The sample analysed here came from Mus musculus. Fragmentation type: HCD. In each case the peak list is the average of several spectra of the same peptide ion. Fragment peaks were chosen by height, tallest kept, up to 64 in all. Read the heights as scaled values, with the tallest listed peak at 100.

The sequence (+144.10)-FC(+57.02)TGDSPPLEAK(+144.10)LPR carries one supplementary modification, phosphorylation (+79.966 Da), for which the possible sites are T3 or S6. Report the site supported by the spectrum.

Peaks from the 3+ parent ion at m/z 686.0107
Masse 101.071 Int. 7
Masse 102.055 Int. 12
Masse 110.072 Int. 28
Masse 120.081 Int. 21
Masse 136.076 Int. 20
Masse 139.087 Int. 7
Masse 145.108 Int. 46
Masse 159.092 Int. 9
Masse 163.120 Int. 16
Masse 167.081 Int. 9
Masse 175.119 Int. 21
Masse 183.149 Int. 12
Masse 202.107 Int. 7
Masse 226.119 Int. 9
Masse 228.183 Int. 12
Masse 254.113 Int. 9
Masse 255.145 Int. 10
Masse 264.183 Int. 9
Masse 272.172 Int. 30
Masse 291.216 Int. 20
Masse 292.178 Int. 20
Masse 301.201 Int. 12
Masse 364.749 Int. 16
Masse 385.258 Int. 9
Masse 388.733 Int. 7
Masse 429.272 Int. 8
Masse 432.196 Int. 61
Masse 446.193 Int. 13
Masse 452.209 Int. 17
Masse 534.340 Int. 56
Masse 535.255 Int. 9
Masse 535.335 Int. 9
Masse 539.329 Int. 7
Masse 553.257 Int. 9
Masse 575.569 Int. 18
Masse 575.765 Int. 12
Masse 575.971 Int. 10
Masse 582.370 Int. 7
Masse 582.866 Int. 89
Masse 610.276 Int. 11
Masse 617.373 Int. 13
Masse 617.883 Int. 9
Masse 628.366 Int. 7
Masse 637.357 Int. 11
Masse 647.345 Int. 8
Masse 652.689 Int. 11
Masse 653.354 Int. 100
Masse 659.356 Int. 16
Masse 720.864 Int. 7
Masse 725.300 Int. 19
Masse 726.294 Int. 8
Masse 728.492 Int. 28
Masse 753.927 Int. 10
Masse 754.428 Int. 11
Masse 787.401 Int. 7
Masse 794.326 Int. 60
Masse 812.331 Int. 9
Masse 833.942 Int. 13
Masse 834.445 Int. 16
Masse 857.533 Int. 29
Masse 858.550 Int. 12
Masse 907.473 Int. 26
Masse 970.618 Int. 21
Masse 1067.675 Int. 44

The modification is assigned to S6: (+144.10)-FC(+57.02)TGDS(+79.97)PPLEAK(+144.10)LPR. b3 at 553.257, b4 at 610.276 and b5 at 725.300: consistent with S6, not with T3.

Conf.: near certain
Labelled peaks: y1 +R at 175.119, y2 +P at 272.172, y3 +L at 385.258, y5 +AK(+144.10) at 728.492, y5(2+) at 364.749, y6 +E at 857.533, y6(2+) at 429.272, y7 +L at 970.618, y8 +P at 1067.675, y8(2+) at 534.340, y9(2+) +P at 582.866, b1 +(+144.10)-F at 292.178, b2 +C(+57.02) at 452.209, b3 +T at 553.257, b4 +G at 610.276, b5 +D at 725.300, y2-NH3 at 255.145, y10-H3PO4(2+) at 617.373, y13-H3PO4(2+) at 753.927, y14-H3PO4(2+) at 833.942, b6-H3PO4 at 794.326, b12-H3PO4(2+) at 787.401, a1 at 264.183, prec-H3PO4(3+) at 653.354, immonium E at 102.055, immonium F at 120.081, intact tag at 145.108, y10-H3PO4(2+) M+1 at 617.883, b5 M+1 at 726.294, y13-H3PO4(2+) M+1 at 754.428, y14-H3PO4(2+) M+1 at 834.445, y6 M+1 at 858.550